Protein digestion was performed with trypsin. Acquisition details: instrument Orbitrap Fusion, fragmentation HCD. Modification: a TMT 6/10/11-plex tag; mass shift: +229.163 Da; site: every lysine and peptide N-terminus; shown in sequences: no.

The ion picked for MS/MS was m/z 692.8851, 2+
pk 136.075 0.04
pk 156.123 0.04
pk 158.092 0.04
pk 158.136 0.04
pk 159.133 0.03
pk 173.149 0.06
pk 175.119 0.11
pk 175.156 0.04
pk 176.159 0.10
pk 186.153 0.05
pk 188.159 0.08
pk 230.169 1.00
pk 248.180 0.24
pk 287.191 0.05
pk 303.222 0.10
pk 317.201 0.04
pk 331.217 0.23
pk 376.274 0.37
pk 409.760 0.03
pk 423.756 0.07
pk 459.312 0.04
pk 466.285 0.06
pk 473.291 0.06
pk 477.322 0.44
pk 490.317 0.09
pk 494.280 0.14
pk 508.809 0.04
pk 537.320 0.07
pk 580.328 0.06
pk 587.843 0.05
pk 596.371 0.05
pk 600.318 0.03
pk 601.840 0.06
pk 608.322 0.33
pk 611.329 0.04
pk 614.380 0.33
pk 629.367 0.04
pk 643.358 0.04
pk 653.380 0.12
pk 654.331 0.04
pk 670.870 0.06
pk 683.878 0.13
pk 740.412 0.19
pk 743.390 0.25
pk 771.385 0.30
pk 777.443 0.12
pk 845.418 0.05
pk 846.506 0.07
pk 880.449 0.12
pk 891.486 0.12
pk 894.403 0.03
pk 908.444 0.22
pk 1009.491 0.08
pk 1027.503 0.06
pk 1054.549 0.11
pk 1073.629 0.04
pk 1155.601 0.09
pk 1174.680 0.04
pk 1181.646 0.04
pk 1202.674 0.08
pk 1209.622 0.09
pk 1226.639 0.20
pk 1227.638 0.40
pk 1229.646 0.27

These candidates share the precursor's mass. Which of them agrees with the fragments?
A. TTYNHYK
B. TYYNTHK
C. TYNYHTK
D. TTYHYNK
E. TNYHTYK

(C)

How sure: 0.99
Fragment ions:
- y1, 376.274
- y2, 477.322
- y3, 614.380
- y4, 777.443
- y5, 891.486
- y6, 1054.549
- b1, 331.217
- b2, 494.280
- b3, 608.322
- b4, 771.385
- b5, 908.444
- b6, 1009.491
- y2-H2O, 459.312
- y3-H2O, 596.371
- a1, 303.222
- a2, 466.285
- a3, 580.328
- a4, 743.390
- a5, 880.449
- p-H2O^2+, 683.878
- imm Y, 136.075
- intact tag, 230.169